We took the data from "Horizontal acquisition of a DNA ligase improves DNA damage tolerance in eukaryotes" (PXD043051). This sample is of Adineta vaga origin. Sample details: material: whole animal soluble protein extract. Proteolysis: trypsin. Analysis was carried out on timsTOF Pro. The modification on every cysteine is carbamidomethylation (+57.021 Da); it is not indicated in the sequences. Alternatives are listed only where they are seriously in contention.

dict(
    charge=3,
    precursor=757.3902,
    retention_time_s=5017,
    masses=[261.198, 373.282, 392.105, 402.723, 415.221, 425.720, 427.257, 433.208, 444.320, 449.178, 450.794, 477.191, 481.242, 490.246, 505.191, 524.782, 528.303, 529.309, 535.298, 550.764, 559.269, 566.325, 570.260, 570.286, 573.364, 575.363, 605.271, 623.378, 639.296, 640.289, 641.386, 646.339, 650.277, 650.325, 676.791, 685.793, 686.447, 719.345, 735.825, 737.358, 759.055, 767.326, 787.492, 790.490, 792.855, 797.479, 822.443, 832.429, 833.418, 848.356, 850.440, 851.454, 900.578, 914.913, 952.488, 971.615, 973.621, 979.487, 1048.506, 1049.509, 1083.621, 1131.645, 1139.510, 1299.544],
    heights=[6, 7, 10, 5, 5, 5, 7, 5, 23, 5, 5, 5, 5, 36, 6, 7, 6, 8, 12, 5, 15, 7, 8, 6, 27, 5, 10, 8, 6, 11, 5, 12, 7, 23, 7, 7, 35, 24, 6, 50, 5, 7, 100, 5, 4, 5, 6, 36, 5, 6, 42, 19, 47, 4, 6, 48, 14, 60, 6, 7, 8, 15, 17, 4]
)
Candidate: VLHNADSLECCALTIQ[Deamidated]ALLK 0.99
Formula: C97H164N26O32S2 | Matched intensity: 77% | Bond coverage: 13 of 19 | Order not fixed by the main ion series: V1-A5, L18-K20
Fragment matches: y3 = 373.282, internal CCA = 392.105, internal TIQ[Deamidated]A = 415.221, b8++ = 425.720, internal IQ[Deamidated]AL = 427.257, y4 = 444.320, y8++ = 450.794, b9-H2O++ = 481.242, b9++ = 490.246, internal CCAL = 505.191, b5 = 535.298, y10++ = 566.325, b10++ = 570.260, y5 = 573.364, y11++ = 646.339, b11++ = 650.277, b6 = 650.325, b12-H2O++ = 676.791, b12++ = 685.793, y6 = 686.447, b7-H2O = 719.345, b7 = 737.358, y7 = 787.492, b14++ = 792.855, a8 = 822.443, b8-H2O = 832.429, b8-NH3 = 833.418, b8 = 850.440, y8 = 900.578, y9 = 971.615, b9 = 979.487, y10 = 1131.645, b10 = 1139.510, b11 = 1299.544